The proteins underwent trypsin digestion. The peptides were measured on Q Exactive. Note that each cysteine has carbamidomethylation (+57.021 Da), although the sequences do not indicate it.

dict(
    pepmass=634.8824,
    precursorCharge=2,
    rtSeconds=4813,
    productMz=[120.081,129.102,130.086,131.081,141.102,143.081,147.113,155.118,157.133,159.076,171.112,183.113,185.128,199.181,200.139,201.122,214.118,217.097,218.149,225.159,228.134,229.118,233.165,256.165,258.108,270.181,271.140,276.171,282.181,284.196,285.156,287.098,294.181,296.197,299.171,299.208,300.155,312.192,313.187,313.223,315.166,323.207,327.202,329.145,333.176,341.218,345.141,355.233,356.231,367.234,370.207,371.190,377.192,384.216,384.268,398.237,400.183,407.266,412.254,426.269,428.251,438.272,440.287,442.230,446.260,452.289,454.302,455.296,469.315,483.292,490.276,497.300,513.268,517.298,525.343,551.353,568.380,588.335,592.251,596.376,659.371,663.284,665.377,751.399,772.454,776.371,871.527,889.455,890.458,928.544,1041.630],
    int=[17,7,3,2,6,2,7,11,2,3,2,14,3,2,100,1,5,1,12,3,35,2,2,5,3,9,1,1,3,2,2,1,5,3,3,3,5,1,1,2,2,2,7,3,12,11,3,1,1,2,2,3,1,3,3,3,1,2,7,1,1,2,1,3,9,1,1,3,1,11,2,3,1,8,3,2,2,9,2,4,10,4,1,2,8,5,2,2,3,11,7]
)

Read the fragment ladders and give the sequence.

Precursor record: m/z 634.8824 | charge 2+ | neutral mass 1267.750 Da.

Take water plus a proton (19.018) as the start and read the y series from the C-terminus:
y1 147.113: +128.095 = K
y2 218.149: +71.036 = A
y3 333.176: +115.027 = D
y4 446.260: +113.084 = L/I
y5 517.298: +71.038 = A
y6 588.335: +71.037 = A
y7 659.371: +71.036 = A
y8 772.454: +113.083 = L/I
y9 871.527: +99.073 = V
y10 928.544: +57.017 = G
y11 1041.630: +113.086 = L/I
Last y ion to MH+: 227.13 = maybe A + R, or L/I + N, or Q + V; order not shown

With a proton (1.007) as the starting point, the b ladder from the N-terminus reads:
b2 228.134: +227.127 = maybe A + R, or L/I + N, or Q + V; order not shown
b3 341.218: +113.084 = L/I
b4 398.237: +57.019 = G

These steps get as far as {227.127}LGVLAAALDAK, leaving the gaps open. Read L as L or I.

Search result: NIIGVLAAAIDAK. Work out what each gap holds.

227.127 = NI (calculated 227.127)
Its calculated mass is 1267.750 Da, and the precursor gives 1267.750.

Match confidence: almost certain
Labelled peaks: 200.14 a2, 228.13 b2, 218.15 y2, 333.18 y3, 341.22 b3, 928.54 y10, 659.37 y7, 446.26 y4, 588.34 y6, 270.18 internal IGV, 772.45 y8, 517.30 y5, 129.10 y1-H2O, 327.20 internal LAAA, 1041.63 y11, 147.11 y1, 256.17 internal LAA, 300.16 internal AID, 214.12 internal AAA, 398.24 b4, 371.19 internal AAID, 130.09 y1-NH3, 185.13 internal LA, 143.08 internal AA, 284.20 internal IIG, 171.11 internal IG, 157.13 internal LA-CO, 229.12 internal ID, 323.21 b3-H2O, 871.53 y9, 313.22 a3, 315.17 y3-H2O, 201.12 y2-NH3, 428.25 y4-H2O, 355.23 internal VLAA